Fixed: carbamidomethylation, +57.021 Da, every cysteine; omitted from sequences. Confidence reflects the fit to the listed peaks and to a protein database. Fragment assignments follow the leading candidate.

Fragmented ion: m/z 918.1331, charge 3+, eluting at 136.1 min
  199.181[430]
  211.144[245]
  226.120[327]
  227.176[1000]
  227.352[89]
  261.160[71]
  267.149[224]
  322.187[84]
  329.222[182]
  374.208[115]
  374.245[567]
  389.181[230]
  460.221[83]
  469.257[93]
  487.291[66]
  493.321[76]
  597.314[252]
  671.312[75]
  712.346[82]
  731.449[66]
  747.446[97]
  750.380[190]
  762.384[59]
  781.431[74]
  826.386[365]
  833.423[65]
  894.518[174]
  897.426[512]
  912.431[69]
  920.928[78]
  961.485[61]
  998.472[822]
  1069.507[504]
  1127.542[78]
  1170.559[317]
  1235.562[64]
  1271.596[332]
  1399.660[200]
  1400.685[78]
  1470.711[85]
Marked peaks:
| m/z | ion |
|---|---|
| 322.187 | y2 |
| 469.257 | y3 |
| 597.314 | y4 |
| 712.346 | y5 |
| 826.386 | y6 |
| 897.426 | y7 |
| 998.472 | y8 |
| 1069.507 | y9 |
| 1170.559 | y10 |
| 1271.596 | y11 |
| 1399.660 | y13 |
| 1470.711 | y14 |
| 227.176 | b2 |
| 374.245 | b3 |
| 731.449 | b6 |
| 894.518 | b7 |
| 920.928 | y17-H2O++ |
| 199.181 | a2 |
| 211.144 | int PL |
| 226.120 | int PQ |
| 261.160 | int LF |
| 374.208 | int PLY |
| 389.181 | int YPQ |
| 460.221 | int PQYA |
| 762.384 | int PLYPQY |
Likeliest peptide: ILFFPLYPQYAGATTATANDQFFR - 99%
Modified residues: none
Precursor error: +2.8 ppm
Share of listed intensity explained: 83%
Source protein: Ferrochelatase (hemH, A1B576)
Protein positions: 142-165
Precursor neutral mass: 2751.377 Da

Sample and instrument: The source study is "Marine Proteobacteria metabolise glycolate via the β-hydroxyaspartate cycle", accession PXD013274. The sample material stems from Paracoccus denitrificans PD1222. Sample conditions: strain: PD1222; material: cells; time: mid-exponential phase; extract: SDS lysate, tryptic peptides (SP3). Digested with trypsin. Data were collected on Q Exactive.